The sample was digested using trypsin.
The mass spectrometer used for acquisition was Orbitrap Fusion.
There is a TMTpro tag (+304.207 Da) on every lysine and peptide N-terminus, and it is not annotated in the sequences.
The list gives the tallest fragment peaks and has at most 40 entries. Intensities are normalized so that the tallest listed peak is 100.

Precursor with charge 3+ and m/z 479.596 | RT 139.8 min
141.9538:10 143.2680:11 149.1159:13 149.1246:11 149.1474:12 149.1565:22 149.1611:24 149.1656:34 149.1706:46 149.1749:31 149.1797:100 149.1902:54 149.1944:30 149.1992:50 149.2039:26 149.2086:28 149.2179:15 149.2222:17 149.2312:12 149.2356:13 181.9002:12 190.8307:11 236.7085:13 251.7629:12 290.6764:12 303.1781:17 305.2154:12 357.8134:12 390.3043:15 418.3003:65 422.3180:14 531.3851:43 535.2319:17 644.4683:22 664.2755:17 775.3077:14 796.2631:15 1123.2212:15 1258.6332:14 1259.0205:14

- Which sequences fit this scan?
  {"LLLEECEQR": 0.99}

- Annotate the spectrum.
  303.1781 y2 | 535.2319 y4 | 664.2755 y5 | 418.3003 b1 | 531.3851 b2 | 644.4683 b3 | 775.3077 y6-H2O | 390.3043 a1 | 305.2154 tag ion

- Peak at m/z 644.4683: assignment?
  The ion at m/z 644.4683 is b3, corresponding to the first 3 residues (LLL), charge 1+.

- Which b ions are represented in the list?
  b1, b2 and b3.